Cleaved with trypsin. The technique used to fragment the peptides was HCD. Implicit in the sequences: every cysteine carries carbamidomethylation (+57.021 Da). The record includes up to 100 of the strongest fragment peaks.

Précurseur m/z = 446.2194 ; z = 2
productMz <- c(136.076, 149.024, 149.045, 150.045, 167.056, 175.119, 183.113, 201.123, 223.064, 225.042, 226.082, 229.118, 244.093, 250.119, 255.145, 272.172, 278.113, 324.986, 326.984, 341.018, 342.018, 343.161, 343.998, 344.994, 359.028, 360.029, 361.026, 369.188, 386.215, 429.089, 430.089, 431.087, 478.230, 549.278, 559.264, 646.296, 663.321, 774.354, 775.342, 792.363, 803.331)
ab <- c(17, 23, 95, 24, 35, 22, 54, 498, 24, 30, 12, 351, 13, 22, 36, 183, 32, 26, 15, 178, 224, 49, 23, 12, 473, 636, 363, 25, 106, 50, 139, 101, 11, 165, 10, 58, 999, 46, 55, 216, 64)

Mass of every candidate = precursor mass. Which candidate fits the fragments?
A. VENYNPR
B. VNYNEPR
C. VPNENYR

Best fit: A

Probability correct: 0.99
Fragment annotation:
ion	m/z
y1	175.12
y2	272.17
y3	386.22
y4	549.28
y5	663.32
y6	792.36
b2	229.12
b3	343.16
y2-NH3	255.15
y3-NH3	369.19
y5-NH3	646.30
y6-H2O	774.35
y6-NH3	775.34
a2	201.12
int(EN-H2O)	226.08
int(EN)	244.09
int(NY-CO)	250.12
int(NY)	278.11
imm. Y	136.08